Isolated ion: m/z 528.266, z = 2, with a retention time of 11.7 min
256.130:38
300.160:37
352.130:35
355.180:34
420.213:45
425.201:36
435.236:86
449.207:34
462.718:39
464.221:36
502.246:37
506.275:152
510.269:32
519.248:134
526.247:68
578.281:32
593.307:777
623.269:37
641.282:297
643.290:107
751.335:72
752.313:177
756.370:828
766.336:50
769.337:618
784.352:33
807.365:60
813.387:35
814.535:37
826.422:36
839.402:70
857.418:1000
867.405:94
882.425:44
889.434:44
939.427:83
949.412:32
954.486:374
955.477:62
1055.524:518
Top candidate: TPTYSAYPR
Chance of being right: 0.99
Modifications: none
Protein: Tubby C-terminal domain-containing protein (AM587_10000991, W2K1Z3)
Protein positions: 87-95
Observed mass: 1054.517 Da
Residues the ladder does not order: T1-P2, P8-R9
Explained peaks: 300.160 (b3), 420.213 (y7-18^2+), 435.236 (y3), 449.207 (int. PTYS), 506.275 (y4), 593.307 (y5), 756.370 (y6), 766.336 (b7-18), 784.352 (b7), 839.402 (y7-18), 857.418 (y7), 1055.524 (precursor)

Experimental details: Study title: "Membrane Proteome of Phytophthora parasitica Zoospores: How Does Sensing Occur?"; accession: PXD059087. Sample: Phytophthora nicotianae. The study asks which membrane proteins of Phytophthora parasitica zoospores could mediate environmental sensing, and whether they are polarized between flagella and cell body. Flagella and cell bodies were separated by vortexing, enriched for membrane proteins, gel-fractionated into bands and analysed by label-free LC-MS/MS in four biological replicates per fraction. Experimental condition: material: zoospore flagella membrane fraction; time: zoospore stage; medium: V8 liquid medium, then 2% water agar for 7 days, zoospores released in water; extract: membrane-enriched (Mem-PER), SDS-PAGE gel band in-gel tryptic digest. Digestion: trypsin. MS/MS acquired on timsTOF Pro.